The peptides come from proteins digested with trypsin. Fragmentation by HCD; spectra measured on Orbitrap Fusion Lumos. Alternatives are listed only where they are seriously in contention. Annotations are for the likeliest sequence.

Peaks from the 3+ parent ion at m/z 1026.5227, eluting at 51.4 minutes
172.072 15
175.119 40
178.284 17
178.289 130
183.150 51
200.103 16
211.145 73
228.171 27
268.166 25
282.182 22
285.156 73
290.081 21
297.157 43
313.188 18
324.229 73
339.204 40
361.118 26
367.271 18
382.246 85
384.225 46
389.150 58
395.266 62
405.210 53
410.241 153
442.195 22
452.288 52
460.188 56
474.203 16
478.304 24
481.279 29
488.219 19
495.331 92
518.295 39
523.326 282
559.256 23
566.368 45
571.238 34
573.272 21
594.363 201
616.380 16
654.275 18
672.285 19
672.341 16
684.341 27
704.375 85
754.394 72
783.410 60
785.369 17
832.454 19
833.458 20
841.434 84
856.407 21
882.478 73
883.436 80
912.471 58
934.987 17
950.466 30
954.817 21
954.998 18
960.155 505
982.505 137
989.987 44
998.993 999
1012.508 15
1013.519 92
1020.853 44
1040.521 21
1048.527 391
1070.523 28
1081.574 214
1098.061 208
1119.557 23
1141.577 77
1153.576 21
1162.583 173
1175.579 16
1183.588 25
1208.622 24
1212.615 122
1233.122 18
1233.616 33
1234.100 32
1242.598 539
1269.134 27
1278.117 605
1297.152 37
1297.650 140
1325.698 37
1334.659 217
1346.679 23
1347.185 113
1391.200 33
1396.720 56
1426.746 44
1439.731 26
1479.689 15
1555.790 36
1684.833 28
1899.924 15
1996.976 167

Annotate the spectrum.
175.119: y1+, 405.210: y3+, 518.295: y4+, 704.375: y5+, 841.434: y6+, 912.471: y7+, 1013.519: y8+, 1141.577: y9+, 1212.615: y10+, 1325.698: y11+, 1426.746: y12+, 1555.790: y13+, 1684.833: y14+, 1899.924: y16+, 950.466: y16++, 1996.976: y17+, 998.993: y17++, 1048.527: y18++, 1098.061: y19++, 1162.583: y20++, 1242.598: y21++, 1278.117: y22++, 1334.659: y23++, 1391.200: y24++, 1439.731: y25++, 960.155: y25+++, 200.103: b3+, 297.157: b4+, 410.241: b5+, 523.326: b6+, 594.363: b7+, 754.394: b8+, 883.436: b9+, 982.505: b10+, 1081.574: b11+, 989.987: y17-H2O++, 1153.576: y20-H2O++, 382.246: a5+, 495.331: a6+, 566.368: a7+, 1020.853: precursor-NH3+++, 183.150: PL-CO internal, 211.145: PL internal, 282.182: APL internal, 290.081: C(+57.02)E internal, 313.188: LAQ internal, 324.229: PLL internal, 339.204: GAPL internal, 361.118: AC(+57.02)E internal, 389.150: C(+57.02)EV internal, 395.266: APLL internal, 442.195: PSQE internal, 460.188: AC(+57.02)EV internal, 474.203: LAC(+57.02)E internal, 488.219: C(+57.02)EVV internal, 571.238: PSQEE internal, 672.285: PSQEET internal, 684.341: PLLAC(+57.02)E internal

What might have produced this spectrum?
1. AGAPLLAC(+57.02)EVVPSQEETLAQTAHWITER (prob. 99%)